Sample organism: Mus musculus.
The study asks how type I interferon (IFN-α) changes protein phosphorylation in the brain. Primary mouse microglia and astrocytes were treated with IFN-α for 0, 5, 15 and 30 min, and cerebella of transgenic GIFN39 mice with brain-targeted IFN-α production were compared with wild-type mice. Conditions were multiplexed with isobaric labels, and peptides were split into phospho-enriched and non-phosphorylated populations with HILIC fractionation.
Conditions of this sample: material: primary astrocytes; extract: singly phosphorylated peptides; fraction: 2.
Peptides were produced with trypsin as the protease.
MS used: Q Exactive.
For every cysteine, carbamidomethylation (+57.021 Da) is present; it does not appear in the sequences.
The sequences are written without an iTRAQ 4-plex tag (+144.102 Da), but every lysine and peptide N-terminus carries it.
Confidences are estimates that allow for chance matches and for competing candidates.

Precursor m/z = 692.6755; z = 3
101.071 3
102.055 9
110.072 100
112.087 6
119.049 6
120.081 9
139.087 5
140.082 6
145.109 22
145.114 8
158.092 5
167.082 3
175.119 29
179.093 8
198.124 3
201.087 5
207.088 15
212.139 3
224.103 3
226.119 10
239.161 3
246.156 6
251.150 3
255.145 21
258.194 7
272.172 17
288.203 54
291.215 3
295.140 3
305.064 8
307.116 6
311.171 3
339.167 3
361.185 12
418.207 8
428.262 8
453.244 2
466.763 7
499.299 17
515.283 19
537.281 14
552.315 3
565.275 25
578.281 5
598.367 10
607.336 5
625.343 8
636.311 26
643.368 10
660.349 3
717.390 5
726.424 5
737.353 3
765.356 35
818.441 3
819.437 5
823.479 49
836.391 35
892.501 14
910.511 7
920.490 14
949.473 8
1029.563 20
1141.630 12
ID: TDGFAEAIHS(+79.97)PQVAGVPR
Probability: 99%
Mods: phosphorylation on S10
Molecular formula: C85[13C]3H139N25[15N]O30P
Monoisotopic mass: 2074.9959 Da
Backbone bonds with an ion: 15 of 17
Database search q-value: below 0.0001
Source protein: Nucleoprotein TPR (Tpr, F6ZDS4)
Location: 2214-2231
Protein's organism: Mus musculus
Annotation: [(101.071, "imm Q"), (102.055, "imm E"), (110.072, "imm H"), (112.087, "imm R-17"), (120.081, "imm F"), (145.109, "intact tag"), (158.092, "y1-17"), (175.119, "y1"), (198.124, "internal PQ-28"), (201.087, "internal AE"), (226.119, "internal PQ"), (246.156, "b1"), (251.150, "internal IH"), (255.145, "y2-17"), (272.172, "y2"), (305.064, "internal HS(+79.97)"), (361.185, "b2"), (418.207, "b3"), (428.262, "y4"), (453.244, "internal PQVAG"), (499.299, "y5"), (515.283, "y10-98^2+"), (537.281, "a4"), (552.315, "internal PQVAGV"), (565.275, "b4"), (578.281, "b10-98^2+"), (598.367, "y6"), (636.311, "b5"), (726.424, "y7"), (765.356, "b6"), (823.479, "y8"), (836.391, "b7"), (892.501, "y9-98"), (949.473, "b8"), (1029.563, "y10-98")]